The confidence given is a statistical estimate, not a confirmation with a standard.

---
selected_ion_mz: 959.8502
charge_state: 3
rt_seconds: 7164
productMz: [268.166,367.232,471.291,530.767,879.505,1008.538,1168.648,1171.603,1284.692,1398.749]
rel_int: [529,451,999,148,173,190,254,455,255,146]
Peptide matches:
* LGAPGLVVVESDEDVLLYETGHIPGAVK | 0.60
Annotation:
| m/z | ion |
|---|---|
| 471.291 | y5 |
| 268.166 | PGL internal |
| 1171.603 | y11 |
| 367.232 | PGLV internal |
| 1284.692 | y12 |
| 1008.538 | y10 |
| 879.505 | y9 |

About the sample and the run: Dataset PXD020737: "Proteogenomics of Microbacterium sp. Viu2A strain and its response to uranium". The sample material stems from Microbacterium sp. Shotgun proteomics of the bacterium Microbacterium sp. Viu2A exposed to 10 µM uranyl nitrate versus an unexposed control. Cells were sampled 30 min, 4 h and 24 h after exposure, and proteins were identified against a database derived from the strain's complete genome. The sample: strain: Viu2A. The enzyme used for digestion was trypsin. Mass spectrometer: Q Exactive HF.